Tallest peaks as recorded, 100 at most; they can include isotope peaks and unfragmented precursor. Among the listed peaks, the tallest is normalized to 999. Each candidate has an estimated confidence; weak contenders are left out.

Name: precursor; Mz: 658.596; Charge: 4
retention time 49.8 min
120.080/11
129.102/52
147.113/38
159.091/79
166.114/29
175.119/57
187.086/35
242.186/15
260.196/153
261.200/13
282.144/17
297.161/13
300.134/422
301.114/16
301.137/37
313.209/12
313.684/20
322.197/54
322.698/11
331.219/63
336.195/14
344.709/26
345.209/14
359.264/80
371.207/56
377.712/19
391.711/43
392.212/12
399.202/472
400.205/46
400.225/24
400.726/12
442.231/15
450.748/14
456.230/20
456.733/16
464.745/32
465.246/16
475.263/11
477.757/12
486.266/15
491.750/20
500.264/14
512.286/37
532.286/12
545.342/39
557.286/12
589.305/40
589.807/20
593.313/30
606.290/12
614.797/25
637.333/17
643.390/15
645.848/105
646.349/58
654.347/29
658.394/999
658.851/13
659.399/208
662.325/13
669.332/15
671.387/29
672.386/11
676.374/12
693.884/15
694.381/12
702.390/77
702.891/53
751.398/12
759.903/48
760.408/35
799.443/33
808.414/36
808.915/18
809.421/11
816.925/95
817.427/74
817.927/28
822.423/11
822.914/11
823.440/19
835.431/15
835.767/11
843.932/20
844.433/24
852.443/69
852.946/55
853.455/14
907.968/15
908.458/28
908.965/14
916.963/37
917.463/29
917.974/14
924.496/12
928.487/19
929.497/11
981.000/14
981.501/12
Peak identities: 175.119 -> y1 +R, 331.219 -> y2 +R, 166.114 -> y2++, 593.313 -> y4 +FD, 297.161 -> y4++, 475.263 -> y7++ +LKD, 532.286 -> y8++ +N, 589.305 -> y9++ +N, 645.848 -> y10++ +L, 702.390 -> y11++ +I, 759.903 -> y12++ +D, 816.925 -> y13++ +N, 852.443 -> y14++ +A, 916.963 -> y15++ +E, 981.000 -> y16++ +Q, 671.387 -> b6, 336.195 -> b6++, 799.443 -> b7 +Q, 400.225 -> b7++, 928.487 -> b8 +E, 464.745 -> b8++, 500.264 -> b9++ +A, 557.286 -> b10++ +N, 614.797 -> b11++ +D, 313.209 -> y2-H2O, 637.333 -> y10-NH3++, 693.884 -> y11-NH3++, 808.414 -> y13-NH3++, 843.932 -> y14-NH3++, 907.968 -> y15-H2O++, 908.458 -> y15-NH3++, 391.711 -> b7-NH3++, 456.230 -> b8-NH3++, 491.750 -> b9-NH3++, 606.290 -> b11-NH3++, 643.390 -> a6, 301.114 -> int. AND, 442.231 -> int. LQEA, 486.266 -> int. RDTL, 120.080 -> imm F, 392.212 -> b7-NH3++ isotope, 400.726 -> b7++ isotope, 456.733 -> b8-NH3++ isotope, 465.246 -> b8++ isotope, 589.807 -> y9++ isotope, 646.349 -> y10++ isotope, 672.386 -> b6 isotope, 694.381 -> y11-NH3++ isotope, 702.891 -> y11++ isotope, 760.408 -> y12++ isotope, 808.915 -> y13-NH3++ isotope, 809.421 -> y13-NH3++ 2nd isotope, 817.427 -> y13++ isotope, 817.927 -> y13++ 2nd isotope, 844.433 -> y14-NH3++ isotope, 852.946 -> y14++ isotope, 908.965 -> y15-NH3++ isotope, 917.463 -> y15++ isotope, 929.497 -> b8 isotope, 981.501 -> y16++ isotope
Proposed peptides: {"KGRDTLQEANDILNNLKDFDRR": "99%"}
Molecular formula: C110H183N37O38 | Cleavages seen: 13 of 21 | Protein match: Laminin subunit gamma-1 (LAMC1, P11047) | Location: 1355-1376 | Protein's organism: Homo sapiens | Observed mass: 2630.355 Da | Stretches of unproven order: K1-L6, L16-D18, F19-D20

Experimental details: Organism: Homo sapiens. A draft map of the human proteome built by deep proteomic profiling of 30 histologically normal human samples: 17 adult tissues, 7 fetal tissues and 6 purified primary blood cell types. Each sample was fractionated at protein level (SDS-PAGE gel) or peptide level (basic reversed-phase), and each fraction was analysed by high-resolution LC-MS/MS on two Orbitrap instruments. Conditions of this sample: clinical group: histologically normal; time: fetal; material: heart; extract: basic reversed-phase peptide fractionation; method: basic reversed-phase fractionation, LTQ Orbitrap Elite; fraction: 14. Protease: trypsin. The technique used to fragment the peptides was HCD.